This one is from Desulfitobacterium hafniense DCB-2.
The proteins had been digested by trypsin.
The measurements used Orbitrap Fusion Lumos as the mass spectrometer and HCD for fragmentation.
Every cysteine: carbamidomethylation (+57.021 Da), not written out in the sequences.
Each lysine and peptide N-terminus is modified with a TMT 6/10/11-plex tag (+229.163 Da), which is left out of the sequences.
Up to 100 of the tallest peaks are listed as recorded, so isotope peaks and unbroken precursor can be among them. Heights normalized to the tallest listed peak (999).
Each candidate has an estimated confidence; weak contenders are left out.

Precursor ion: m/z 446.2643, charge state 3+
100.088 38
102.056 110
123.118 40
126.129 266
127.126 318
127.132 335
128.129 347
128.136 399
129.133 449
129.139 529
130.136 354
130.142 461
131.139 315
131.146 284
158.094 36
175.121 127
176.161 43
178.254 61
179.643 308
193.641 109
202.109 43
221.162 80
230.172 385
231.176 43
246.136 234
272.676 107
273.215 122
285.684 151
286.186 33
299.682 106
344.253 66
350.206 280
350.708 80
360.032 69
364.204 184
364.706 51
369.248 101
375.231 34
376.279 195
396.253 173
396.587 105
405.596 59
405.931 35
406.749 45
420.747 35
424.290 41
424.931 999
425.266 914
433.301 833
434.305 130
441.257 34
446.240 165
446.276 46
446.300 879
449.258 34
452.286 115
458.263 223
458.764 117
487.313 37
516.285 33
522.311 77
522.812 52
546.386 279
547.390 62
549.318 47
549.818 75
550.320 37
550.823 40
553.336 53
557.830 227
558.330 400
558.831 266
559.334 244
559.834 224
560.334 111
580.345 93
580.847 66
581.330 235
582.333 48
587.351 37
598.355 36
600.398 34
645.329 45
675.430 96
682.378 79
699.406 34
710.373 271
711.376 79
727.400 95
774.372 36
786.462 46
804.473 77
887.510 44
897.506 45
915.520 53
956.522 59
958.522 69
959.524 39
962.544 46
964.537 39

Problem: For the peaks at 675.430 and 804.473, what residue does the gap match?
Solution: The interval measures 129.043 and matches glutamate (E), residue mass 129.043.

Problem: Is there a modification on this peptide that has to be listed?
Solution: Yes, namely oxidation on M2.

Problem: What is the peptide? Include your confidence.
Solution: RM(+15.99)EELGK (almost certain)

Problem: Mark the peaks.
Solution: 424.931 -> precursor-CH4SO+++; 425.266 -> precursor-CH4SO+++ isotope; 433.301 -> y2; 129.139 -> reporter ion; 130.142 -> reporter ion; 129.133 -> reporter ion; 128.136 -> reporter ion; 230.172 -> whole tag; 130.136 -> reporter ion; 128.129 -> reporter ion; 127.132 -> reporter ion; 127.126 -> reporter ion; 131.139 -> reporter ion; 131.146 -> reporter ion; 546.386 -> y3; 126.129 -> reporter ion; 376.279 -> y1; 434.305 -> y2 isotope; 102.056 -> imm(E); 193.641 -> b1++; 675.430 -> y4; 727.400 -> b4-CH4SO; 804.473 -> y5; 547.390 -> y3 isotope; 786.462 -> y5-H2O; 897.506 -> b6-CH4SO; 645.329 -> b3-NH3; 887.510 -> y6-CH4SO; 231.176 -> whole tag isotope; 774.372 -> b4-NH3; 598.355 -> b3-CH4SO; 516.285 -> b2-NH3

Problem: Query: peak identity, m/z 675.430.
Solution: The peak at m/z 675.430 is assigned to y4, which represents the last 4 residues (ELGK), charge 1+.

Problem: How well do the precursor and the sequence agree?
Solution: Referenced to the computed m/z of 446.2601, the error is +9.3 ppm.